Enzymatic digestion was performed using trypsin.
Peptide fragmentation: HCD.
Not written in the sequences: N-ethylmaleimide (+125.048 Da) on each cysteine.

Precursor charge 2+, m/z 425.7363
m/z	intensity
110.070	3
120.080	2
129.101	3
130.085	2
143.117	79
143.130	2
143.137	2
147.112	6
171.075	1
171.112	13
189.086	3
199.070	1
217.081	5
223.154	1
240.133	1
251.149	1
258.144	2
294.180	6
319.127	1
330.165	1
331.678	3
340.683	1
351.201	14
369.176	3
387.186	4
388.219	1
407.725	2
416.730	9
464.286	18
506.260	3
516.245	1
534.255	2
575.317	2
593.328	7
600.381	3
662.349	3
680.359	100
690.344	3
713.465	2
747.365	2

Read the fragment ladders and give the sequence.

The precursor, m/z 425.7363 with charge state 2+, has neutral mass 849.458 Da.

With water plus a proton (19.018) as the starting point, the y ladder from the C-terminus reads:
y1 147.112: +128.094 = K
y2 294.180: +147.068 = F
y3 351.201: +57.021 = G
y4 464.286: +113.085 = L/I
y5 593.328: +129.042 = E
y6 680.359: +87.031 = S
From the last y ion to the intact peptide (MH+): 170.11 = a gap consistent with A + V, or G + L/I

Reading from the N-terminal end, the b series starts at a proton (1.007):
b2 171.112: +170.105 = a gap consistent with A + V, or G + L/I
b3 258.144: +87.032 = S
b4 387.186: +129.042 = E

Combined: (170.105 Da)SELGFK. These steps give only the mass of each gap. L is written for L/I.

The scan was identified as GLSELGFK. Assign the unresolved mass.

The gap of 170.105 is GL, calculated 170.106.
The peptide's calculated mass is 849.460 Da.

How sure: 0.99
Identified fragments: y1 147.112; y2 294.180; y3 351.201; y4 464.286; y5 593.328; y6 680.359; y6++ 340.683; b2 171.112; b3 258.144; b4 387.186; y1-H2O 129.101; y1-NH3 130.085; y5-H2O 575.317; y6-H2O 662.349; y6-H2O++ 331.678; y7-H2O++ 388.219; b3-H2O 240.133; b4-H2O 369.176; a2 143.117; prec-H2O++ 416.730; int SE-CO 189.086; int SE-H2O 199.070; int SE 217.081; int LSE 330.165; immonium F 120.080